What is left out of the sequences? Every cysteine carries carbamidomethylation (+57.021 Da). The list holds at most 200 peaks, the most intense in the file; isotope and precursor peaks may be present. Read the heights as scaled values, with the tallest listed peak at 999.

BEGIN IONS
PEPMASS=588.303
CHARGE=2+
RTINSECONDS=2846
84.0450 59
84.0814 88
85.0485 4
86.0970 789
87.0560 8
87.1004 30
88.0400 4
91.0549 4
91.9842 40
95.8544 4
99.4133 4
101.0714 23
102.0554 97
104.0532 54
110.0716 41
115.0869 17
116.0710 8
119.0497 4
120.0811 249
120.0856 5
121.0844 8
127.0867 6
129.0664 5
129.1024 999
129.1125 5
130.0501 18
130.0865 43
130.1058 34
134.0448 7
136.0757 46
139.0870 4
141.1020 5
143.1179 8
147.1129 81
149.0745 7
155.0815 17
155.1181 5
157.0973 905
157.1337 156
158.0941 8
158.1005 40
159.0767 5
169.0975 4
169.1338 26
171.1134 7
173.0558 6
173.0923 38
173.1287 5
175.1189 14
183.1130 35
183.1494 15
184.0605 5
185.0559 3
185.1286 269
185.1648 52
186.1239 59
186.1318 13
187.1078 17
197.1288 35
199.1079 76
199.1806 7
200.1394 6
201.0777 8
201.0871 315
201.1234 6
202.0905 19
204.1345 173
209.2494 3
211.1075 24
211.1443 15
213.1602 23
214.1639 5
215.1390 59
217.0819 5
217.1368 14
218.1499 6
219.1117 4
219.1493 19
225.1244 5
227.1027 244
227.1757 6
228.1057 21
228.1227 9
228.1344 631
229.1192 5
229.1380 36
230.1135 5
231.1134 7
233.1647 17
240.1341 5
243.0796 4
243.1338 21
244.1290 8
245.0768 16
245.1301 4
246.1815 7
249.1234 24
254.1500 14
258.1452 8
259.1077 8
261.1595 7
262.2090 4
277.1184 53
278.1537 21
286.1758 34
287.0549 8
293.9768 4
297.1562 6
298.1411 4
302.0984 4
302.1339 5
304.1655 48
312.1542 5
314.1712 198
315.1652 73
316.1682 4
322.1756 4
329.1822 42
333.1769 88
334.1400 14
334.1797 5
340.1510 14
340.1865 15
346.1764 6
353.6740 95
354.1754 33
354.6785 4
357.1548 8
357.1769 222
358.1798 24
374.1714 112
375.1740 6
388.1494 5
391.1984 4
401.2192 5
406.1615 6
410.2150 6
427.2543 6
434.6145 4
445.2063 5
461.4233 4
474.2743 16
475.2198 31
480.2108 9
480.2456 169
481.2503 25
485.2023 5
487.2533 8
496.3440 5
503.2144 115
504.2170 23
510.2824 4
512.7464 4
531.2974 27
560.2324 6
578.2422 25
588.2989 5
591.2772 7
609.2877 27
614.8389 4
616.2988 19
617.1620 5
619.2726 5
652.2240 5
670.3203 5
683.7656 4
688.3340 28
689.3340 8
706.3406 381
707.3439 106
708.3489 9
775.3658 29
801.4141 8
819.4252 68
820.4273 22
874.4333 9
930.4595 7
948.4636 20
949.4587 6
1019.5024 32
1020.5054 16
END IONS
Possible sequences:
1) [+43.0058]-LAELPEFEGK (prob. 90%)
Molecular formula: C53H82N12O18
Protein: Cysteine synthase (cysK, A0A191W2I1)
Residues: 283-292
Identified fragments: 84.0450 immonium E-18, 84.0814 immonium K-17, 85.0485 immonium E-18 isotope, 86.0970 immonium L/I, 87.1004 immonium L/I isotope, 102.0554 immonium E, 120.0811 immonium F, 121.0844 immonium F isotope, 129.1024 a1, 130.0865 y1-17, 147.1129 y1, 157.0973 b1, 158.1005 b1 isotope, 173.0923 internal AE-28, 183.1494 internal LP-28, 186.1239 y2-18, 187.1078 y2-17, 199.1079 internal PE-28, 200.1394 a2, 201.0871 internal AE, 202.0905 internal AE isotope, 204.1345 y2, 211.1443 internal LP, 215.1390 internal EL-28, 225.1244 internal EL-18, 227.1027 internal PE, 228.1057 internal PE isotope, 228.1344 b2, 229.1380 b2 isotope, 243.1338 internal EL, 249.1234 internal EF-28, 259.1077 internal EF-18, 277.1184 internal EF, 314.1712 internal AEL, 315.1652 y3-18, 316.1682 y3-18 isotope, 322.1756 internal ELP-18, 329.1822 a3, 333.1769 y3, 334.1400 internal FEG, 334.1797 y3 isotope, 340.1865 internal ELP, 353.6740 y6^2, 354.1754 y6^2 isotope, 354.6785 y6^2 2nd isotope, 357.1769 b3, 358.1798 b3 isotope, 374.1714 internal PEF, 375.1740 internal PEF isotope, 388.1494 internal EFE-18, 406.1615 internal EFE, 410.2150 y7^2, 480.2456 y4, 481.2503 y4 isotope, 487.2533 internal LPEF, 503.2144 internal PEFE, 504.2170 internal PEFE isotope, 560.2324 internal PEFEG, 588.2989 prec^2, 591.2772 y5-18, 609.2877 y5, 688.3340 y6-18, 689.3340 y6-18 isotope, 706.3406 y6, 707.3439 y6 isotope, 708.3489 y6 2nd isotope, 801.4141 y7-18, 819.4252 y7, 820.4273 y7 isotope, 930.4595 y8-18, 948.4636 y8, 949.4587 y8 isotope, 1019.5024 y9, 1020.5054 y9 isotope

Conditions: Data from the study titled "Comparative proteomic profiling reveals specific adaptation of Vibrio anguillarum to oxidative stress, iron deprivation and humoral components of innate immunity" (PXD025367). The sample under study is from Vibrio anguillarum. The protease here was trypsin. Data were collected with HCD fragmentation on Q Exactive.